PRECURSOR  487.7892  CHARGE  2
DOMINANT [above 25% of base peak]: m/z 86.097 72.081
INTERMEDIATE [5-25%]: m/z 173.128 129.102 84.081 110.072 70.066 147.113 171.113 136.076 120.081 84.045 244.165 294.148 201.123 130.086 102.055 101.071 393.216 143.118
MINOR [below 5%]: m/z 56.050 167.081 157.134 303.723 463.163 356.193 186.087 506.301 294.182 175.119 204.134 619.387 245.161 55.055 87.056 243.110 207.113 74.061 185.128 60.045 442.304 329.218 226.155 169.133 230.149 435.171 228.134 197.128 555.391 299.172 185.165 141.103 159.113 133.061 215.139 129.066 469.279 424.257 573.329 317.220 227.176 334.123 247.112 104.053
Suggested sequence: LGGQLLVM[+15.9949]K
Confidence: confident, 99%
Modifications: oxidation on M8 | Molecular formula: C43H79N11O12S | Theoretical neutral mass: 973.5630 Da | Mass error: +0.8 ppm | Share of listed intensity explained: 62% | Neutral mass: 973.564 Da | Stretches of unproven order: L1-G2
Matched peaks:
- 72.081: V immonium
- 84.045: Q-17 immonium
- 84.081: K-17 immonium
- 86.097: L/I immonium
- 101.071: Q immonium
- 104.053: M immonium
- 129.102: y1-18
- 130.086: y1-17
- 143.118: a2
- 147.113: y1
- 171.113: b2
- 186.087: GQ internal
- 227.176: LL internal
- 228.134: b3
- 230.149: y2-64
- 243.110: GGQ internal
- 247.112: VM[+15.9949] internal
- 294.148: y2
- 299.172: GQL internal
- 329.218: y3-64
- 356.193: b4
- 393.216: y3
- 442.304: y4-64
- 469.279: b5
- 506.301: y4
- 619.387: y5

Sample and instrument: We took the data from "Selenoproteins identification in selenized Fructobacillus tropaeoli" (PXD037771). The sample is from Fructobacillus tropaeoli. Recorded for this sample: strain: CRL 2034; material: cell-free extract; medium: MRSf; time: 24 h growth; extract: size-exclusion chromatography selenium peak fraction, trypsin digest. Digestion enzyme: trypsin. MS instrument: Q Exactive HF | fragmentation: HCD.